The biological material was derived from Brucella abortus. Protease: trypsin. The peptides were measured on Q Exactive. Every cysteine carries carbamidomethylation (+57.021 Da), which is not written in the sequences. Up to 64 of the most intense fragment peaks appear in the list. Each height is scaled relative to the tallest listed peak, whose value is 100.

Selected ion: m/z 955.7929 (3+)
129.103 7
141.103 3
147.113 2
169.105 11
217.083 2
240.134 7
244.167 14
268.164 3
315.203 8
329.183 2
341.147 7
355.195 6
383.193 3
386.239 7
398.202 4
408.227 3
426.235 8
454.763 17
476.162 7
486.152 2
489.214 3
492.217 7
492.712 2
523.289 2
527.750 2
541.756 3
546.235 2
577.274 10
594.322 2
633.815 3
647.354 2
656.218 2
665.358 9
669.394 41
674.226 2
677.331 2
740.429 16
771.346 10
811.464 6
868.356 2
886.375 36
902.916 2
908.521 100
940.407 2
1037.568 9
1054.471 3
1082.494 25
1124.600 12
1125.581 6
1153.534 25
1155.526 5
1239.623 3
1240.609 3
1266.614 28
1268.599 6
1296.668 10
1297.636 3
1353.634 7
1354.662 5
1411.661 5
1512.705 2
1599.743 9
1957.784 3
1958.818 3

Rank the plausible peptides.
{"KAECGPGADPVALSTDGDSEPAAPSVAAPK": "confident, 99%"}

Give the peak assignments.
mz,ion
129.103,y1-H2O
147.113,y1
217.083,internal TD
240.134,internal PAA
244.167,y2
268.164,internal PVA
315.203,y3
329.183,b3
341.147,internal PGAD
355.195,internal APSV
383.193,internal ADPV
386.239,y4
426.235,internal PSVAA
454.763,y10++
489.214,b4
492.217,b10++
523.289,internal PAAPSV
541.756,b11++
546.235,b5
577.274,b12++
633.815,b13++
669.394,y7
677.331,b14++
740.429,y8
771.346,b8
811.464,y9
868.356,b9-H2O
886.375,b9
908.521,y10
1037.568,y11
1054.471,b22-H2O++
1082.494,b11
1124.600,y12
1153.534,b12
1239.623,y13
1266.614,b13
1353.634,b14
1411.661,y15
1512.705,y16
1599.743,y17